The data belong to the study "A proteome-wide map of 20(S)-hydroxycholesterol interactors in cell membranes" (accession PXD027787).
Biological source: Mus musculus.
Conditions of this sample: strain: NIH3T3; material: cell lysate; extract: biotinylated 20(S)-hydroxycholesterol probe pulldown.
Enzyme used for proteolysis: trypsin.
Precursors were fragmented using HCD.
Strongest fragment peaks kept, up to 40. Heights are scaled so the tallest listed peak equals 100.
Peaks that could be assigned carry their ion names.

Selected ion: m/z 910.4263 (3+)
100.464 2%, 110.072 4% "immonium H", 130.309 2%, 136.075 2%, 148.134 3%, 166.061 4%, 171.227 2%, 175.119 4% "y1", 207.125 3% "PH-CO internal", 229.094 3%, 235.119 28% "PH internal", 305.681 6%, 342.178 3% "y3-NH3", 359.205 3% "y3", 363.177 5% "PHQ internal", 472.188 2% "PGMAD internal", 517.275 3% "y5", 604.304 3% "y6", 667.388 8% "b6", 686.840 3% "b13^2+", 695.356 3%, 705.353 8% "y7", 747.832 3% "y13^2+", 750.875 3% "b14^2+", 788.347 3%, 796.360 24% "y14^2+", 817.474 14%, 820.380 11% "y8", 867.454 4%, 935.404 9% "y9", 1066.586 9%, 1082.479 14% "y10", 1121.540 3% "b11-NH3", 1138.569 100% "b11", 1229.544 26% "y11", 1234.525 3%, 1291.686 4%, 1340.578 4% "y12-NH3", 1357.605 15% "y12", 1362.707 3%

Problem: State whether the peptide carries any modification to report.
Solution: No.

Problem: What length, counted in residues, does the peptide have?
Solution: Number of residues: 25.

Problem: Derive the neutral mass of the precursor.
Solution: The expression (m/z − 1.00728) × 3 evaluates to 2728.257 Da.

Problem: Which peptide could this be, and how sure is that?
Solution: RVPVSQPGMADPHQFFDDTSSAPSR [99%]

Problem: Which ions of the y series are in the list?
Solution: y1, y3, y5, y6, y7, y8, y9, y10, y11, y12, y13 and y14.

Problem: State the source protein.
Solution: Protein YIF1B (Yif1b, Q9CX30), residues 23 to 47.